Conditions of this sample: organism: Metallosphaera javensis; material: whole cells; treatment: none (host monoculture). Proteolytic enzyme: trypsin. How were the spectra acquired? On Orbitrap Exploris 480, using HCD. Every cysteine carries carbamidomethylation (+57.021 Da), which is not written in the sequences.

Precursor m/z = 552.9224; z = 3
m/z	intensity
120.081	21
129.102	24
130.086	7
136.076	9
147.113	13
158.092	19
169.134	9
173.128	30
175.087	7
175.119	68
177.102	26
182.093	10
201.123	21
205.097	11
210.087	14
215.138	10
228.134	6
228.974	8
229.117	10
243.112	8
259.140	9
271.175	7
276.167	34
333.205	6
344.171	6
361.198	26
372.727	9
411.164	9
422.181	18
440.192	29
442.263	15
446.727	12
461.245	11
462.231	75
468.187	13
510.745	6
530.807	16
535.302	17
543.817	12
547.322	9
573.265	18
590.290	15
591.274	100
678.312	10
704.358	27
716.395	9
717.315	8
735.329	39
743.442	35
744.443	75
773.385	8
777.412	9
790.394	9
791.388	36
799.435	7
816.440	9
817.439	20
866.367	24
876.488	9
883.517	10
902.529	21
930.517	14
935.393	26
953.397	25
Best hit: KGEFESGMSLEGQ[Deamidated]TR, probability 98%
PTMs: deamidation on Q13; Mass error: -0.4 ppm; Bonds covered: 8 of 14; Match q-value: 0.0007; Precursor neutral mass: 1655.745 Da
Marked peaks:
immonium F	120.081
y1-NH3+	158.092
internal SL-CO	173.128
y1+	175.119
internal SL	201.123
y2-NH3+	259.140
y2+	276.167
y6-NH3++	344.171
b4+	462.231
b5-H2O+	573.265
b5+	591.274
b6+	678.312
y6+	704.358
b7-H2O+	717.315
b7+	735.329
y7-H2O+	773.385
y7+	791.388
b8+	866.367
b9-H2O+	935.393
b9+	953.397